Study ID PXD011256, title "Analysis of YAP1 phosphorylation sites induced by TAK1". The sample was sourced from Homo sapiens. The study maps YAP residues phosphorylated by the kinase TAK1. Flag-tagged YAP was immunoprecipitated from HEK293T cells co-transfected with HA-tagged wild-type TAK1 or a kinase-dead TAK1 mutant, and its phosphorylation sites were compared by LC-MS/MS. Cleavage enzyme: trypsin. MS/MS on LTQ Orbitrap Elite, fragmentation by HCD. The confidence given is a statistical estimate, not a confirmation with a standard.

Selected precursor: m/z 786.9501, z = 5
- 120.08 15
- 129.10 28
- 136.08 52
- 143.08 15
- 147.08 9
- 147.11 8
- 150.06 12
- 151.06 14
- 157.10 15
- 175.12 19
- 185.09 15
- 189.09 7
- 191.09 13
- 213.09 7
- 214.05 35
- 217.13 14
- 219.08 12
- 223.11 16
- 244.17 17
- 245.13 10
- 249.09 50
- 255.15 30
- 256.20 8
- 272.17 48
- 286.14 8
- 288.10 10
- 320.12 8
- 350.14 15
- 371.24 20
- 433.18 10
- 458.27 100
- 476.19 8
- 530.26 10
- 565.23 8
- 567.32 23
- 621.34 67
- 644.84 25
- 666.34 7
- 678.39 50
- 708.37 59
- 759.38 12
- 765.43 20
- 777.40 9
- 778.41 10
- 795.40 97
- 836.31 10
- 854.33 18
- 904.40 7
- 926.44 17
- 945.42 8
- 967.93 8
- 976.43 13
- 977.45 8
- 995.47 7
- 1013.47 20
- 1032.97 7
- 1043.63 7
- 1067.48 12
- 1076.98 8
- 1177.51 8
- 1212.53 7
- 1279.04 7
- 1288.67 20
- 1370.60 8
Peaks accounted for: 120.08 = Imm-F; 136.08 = Imm-Y; 175.12 = y(1); 185.09 = b(2)-CH4SO; 189.09 = internal ST; 191.09 = internal SM-CO; 213.09 = internal DP; 217.13 = internal PF-CO; 219.08 = internal SM; 245.13 = internal PF; 249.09 = b(2); 255.15 = y(2)-NH3; 272.17 = y(2); 286.14 = b(3)-CH4SO; 350.14 = b(3); 371.24 = y(3); 433.18 = b(4)-H2O; 458.27 = y(4); 565.23 = b(5); 621.34 = y(5); 708.37 = y(6); 795.40 = y(7); 836.31 = b(8)-H2O; 926.44 = y(8); 995.47 = y(9)-H2O; 1013.47 = y(9)
Proposed sequence: TM(ox)TTNSSDPFLNSGTYHSRDESTDSGLSMSSYSVPR
Match confidence: very likely, 90%
Mods: oxidation on M2; Formula: C161H248N46O65S2; Mass error: +4.7 ppm; Backbone bonds with an ion: 12 of 35; Protein: Transcriptional coactivator YAP1 (YAP1, P46937); Location: 376-411; Taxon: Homo sapiens; Precursor neutral mass: 3929.714 Da; Order not shown by the fragments: T1-M2, T4-N5, S6-L27